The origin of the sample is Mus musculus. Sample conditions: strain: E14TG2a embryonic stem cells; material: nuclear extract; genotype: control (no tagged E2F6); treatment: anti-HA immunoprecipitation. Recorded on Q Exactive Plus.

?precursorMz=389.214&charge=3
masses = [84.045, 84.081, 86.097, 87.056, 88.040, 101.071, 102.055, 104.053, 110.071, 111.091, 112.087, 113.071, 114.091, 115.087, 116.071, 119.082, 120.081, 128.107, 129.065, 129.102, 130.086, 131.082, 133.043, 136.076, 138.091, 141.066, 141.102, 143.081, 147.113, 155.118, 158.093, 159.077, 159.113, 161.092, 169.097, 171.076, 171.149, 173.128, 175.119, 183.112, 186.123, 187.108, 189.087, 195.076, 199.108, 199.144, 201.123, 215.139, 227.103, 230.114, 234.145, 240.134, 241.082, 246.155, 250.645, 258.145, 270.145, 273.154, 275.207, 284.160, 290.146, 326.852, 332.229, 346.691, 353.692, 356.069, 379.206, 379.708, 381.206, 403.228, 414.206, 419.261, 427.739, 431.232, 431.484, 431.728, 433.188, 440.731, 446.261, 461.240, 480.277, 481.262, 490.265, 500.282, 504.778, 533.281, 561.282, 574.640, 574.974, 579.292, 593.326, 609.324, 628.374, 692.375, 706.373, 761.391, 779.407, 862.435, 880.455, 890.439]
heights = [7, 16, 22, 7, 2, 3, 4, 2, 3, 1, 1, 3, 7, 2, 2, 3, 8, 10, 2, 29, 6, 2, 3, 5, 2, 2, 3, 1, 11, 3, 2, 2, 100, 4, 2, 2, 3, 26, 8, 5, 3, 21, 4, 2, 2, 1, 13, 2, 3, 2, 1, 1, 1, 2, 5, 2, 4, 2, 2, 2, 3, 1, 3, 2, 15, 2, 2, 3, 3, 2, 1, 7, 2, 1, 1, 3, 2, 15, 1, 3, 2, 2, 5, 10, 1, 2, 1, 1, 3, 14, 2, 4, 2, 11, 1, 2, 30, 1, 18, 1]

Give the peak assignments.
147.113 (y1), 275.207 (y2), 332.229 (y3), 419.261 (y4), 579.292 (y5), 290.146 (y5++), 692.375 (y6), 346.691 (y6++), 779.407 (y7), 880.455 (y8), 440.731 (y8++), 490.265 (y9++), 187.108 (b2), 129.102 (y1-H2O), 130.086 (y1-NH3), 561.282 (y5-H2O), 761.391 (y7-H2O), 381.206 (y7-H2O++), 431.728 (y8-H2O++), 481.262 (y9-H2O++), 169.097 (b2-H2O), 159.113 (a2), 161.092 (internal TS-CO), 171.076 (internal TS-H2O), 171.149 (internal VV-CO), 173.128 (internal VT-CO), 183.112 (internal VT-H2O), 186.123 (internal GK), 189.087 (internal TS), 199.144 (internal VV), 201.123 (internal VT), 273.154 (internal SGK), 433.188 (internal C[Carbamidomethyl]SGK), 84.081 (immonium K-NH3), 86.097 (immonium L/I), 133.043 (immonium C(cam))

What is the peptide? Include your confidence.
SVVTSLC[Carbamidomethyl]SGKK (prob. 99%)

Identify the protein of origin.
Protein regulator of cytokinesis 1 (Prc1, Q99K43), residues 522 to 532.

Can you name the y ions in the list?
y1, y2, y3, y4, y5, y6, y7, y8 and y9.

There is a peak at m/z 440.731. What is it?
The peak at m/z 440.731 is assigned to y8++, which represents the last 8 residues (TSLCSGKK), charge 2+.

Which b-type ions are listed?
b2.